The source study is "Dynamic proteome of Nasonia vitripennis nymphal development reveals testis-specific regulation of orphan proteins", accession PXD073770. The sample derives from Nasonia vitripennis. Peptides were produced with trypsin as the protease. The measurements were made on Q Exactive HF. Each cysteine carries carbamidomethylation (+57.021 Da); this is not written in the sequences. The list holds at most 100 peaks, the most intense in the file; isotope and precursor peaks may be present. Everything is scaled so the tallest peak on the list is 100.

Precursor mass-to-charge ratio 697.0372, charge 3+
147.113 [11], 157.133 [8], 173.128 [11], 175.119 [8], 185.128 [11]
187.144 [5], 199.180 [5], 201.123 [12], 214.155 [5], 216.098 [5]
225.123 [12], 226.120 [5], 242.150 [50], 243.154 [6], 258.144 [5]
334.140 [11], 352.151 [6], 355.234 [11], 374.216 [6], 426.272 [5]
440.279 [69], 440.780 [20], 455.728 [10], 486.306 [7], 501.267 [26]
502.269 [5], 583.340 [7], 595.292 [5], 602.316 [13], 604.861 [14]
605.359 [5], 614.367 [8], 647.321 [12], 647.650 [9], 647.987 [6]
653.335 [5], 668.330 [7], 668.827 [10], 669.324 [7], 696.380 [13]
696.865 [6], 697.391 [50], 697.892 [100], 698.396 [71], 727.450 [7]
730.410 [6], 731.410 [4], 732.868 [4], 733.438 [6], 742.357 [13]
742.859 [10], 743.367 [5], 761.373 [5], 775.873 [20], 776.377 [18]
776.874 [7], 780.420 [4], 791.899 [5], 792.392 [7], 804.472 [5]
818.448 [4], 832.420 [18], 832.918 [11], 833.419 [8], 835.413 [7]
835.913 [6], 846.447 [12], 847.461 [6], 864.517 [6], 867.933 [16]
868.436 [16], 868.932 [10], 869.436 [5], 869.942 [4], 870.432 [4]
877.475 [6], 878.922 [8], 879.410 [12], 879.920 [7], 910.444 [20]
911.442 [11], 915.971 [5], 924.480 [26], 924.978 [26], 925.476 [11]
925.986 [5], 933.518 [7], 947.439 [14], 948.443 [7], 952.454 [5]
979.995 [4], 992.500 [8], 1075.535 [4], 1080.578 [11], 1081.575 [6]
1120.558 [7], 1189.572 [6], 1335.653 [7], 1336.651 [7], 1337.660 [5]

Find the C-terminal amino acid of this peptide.
Lysine (K)

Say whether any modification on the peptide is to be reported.
No modification to report.

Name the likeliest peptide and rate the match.
LQLALSQSQQDFKTPQEK
Confidence: 0.99
Could also be: -

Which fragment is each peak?
  242.150 b_2
  501.267 y_4
  924.480 y_16(2+)
  924.978 y_16(2+) isotope
  775.873 y_13(2+)
  776.377 y_13(2+) isotope
  832.420 y_14(2+)
  867.933 y_15(2+)
  868.436 y_15(2+) isotope
  602.316 y_5
  225.123 b_2-NH3
  147.113 y_1
  355.234 b_3
  925.476 y_16(2+) 2nd isotope
  832.918 y_14(2+) isotope
  1080.578 b_10-NH3
  868.932 y_15(2+) 2nd isotope
  668.827 y_11(2+) isotope
  992.500 y_8
  833.419 y_14(2+) 2nd isotope
  776.874 y_13(2+) 2nd isotope
  1336.651 y_11 isotope
  1335.653 y_11
  668.330 y_11(2+)
  1120.558 y_9
  669.324 y_11(2+) 2nd isotope
  877.475 y_7
  243.154 b_2 isotope
  1081.575 b_10-NH3 isotope
  730.410 y_6
  502.269 y_4 isotope
  258.144 y_2-H2O
  869.436 y_15(2+) 3rd isotope
  915.971 y_16-NH3(2+)
  426.272 b_4
  214.155 a_2
  1337.660 y_11 2nd isotope
  979.995 y_17-NH3(2+)
  731.410 y_6 isotope

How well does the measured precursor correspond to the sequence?
The calculated m/z equals 697.0357; accordingly, the error equals +2.2 ppm.

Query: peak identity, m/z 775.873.
m/z 775.873 is labelled y_13(2+), which refers to the last 13 residues (SQSQQDFKTPQEK), charge 2+.

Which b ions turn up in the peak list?
b2, b3 and b4.